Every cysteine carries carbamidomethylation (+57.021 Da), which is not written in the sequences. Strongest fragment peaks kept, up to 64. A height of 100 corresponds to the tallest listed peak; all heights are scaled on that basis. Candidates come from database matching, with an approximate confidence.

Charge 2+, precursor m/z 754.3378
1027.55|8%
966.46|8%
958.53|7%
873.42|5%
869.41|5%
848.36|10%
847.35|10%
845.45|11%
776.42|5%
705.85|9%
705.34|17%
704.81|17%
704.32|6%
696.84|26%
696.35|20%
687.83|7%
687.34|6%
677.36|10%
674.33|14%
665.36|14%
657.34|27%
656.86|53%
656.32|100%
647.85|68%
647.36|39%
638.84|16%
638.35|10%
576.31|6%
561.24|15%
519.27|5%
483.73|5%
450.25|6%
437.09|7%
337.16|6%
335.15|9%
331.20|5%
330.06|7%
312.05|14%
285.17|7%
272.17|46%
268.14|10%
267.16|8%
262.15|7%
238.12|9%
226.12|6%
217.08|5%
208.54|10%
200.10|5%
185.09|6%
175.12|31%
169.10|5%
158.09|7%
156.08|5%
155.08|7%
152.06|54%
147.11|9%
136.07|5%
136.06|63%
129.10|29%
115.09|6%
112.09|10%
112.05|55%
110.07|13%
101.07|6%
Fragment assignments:
y1+	175.12
y2+	262.15
y5+	576.31
y6+	677.36
y7+	776.42
b2+	285.17
y1-NH3+	158.09
y8-H3PO4+	845.45
y9-H3PO4+	958.53
b2-H2O+	267.16
b2-NH3+	268.14
a1+	101.07
imm R-NH3	112.09
Rank 1: QRS(ph)LS(ph)VTSQVSR
P(correct): 85%
Modifications: phosphorylation on S3 and phosphorylation on S5
Theoretical neutral mass: 1506.6593 Da
Bond coverage: 6 of 11
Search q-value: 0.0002
From protein: Uncharacterized protein (NCU00110, Q7RYL8)
Location: 230-241
Organism: Neurospora crassa

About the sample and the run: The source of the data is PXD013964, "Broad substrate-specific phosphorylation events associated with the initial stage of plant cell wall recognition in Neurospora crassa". The origin of the sample is Neurospora crassa. The sample: strain: FGSC 2489; genotype: wild type; medium: Vogel's salts, pre-grown on 2% sucrose; treatment: cellobiose; dose: 0.5%; time: 2 minute; extract: IMAC phosphopeptide enrichment. The digest was prepared with trypsin. Mass spectrometer: Q Exactive.